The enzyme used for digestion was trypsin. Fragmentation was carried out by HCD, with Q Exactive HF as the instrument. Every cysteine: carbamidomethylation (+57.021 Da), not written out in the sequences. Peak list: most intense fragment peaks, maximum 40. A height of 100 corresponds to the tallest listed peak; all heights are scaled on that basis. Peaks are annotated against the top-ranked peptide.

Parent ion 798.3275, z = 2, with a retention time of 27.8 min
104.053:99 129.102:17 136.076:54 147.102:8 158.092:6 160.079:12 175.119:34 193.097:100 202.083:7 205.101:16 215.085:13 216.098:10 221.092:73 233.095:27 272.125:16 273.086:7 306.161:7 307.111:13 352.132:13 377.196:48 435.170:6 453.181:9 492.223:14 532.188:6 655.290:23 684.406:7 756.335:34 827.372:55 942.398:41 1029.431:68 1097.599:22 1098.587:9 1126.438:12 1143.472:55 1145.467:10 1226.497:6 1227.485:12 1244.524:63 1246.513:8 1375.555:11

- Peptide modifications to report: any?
  No, none.

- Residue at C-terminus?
  Arginine, written R.

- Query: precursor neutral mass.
  Multiplying (m/z − 1.00728) by 2 gives a neutral mass of 1594.640 Da.

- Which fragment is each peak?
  [(104.053, "immonium M"), (136.076, "immonium Y"), (158.092, "y1-NH3"), (175.119, "y1"), (193.097, "a2"), (202.083, "internal NS"), (205.101, "internal MT-CO"), (215.085, "internal MT-H2O"), (216.098, "internal TN"), (221.092, "b2"), (233.095, "internal MT"), (306.161, "y2"), (352.132, "b3"), (377.196, "y3"), (435.170, "b4-H2O"), (453.181, "b4"), (492.223, "y4"), (655.290, "y5"), (756.335, "y6"), (827.372, "y7"), (942.398, "y8"), (1029.431, "y9"), (1126.438, "y10-NH3"), (1143.472, "y10"), (1227.485, "y11-NH3"), (1244.524, "y11"), (1375.555, "y12")]

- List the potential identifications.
  GYMTNSDATYDAMR
Reliability: high, 99%
Lower-ranked matches: none in contention

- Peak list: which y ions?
  y1, y2, y3, y4, y5, y6, y7, y8, y9, y10, y11 and y12.

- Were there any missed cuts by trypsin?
  None present.

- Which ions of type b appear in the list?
  b2, b3 and b4.

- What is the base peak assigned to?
  m/z: 193.097 | Ion: a2 | Description: the first 2 residues (GY), charge 1+, minus CO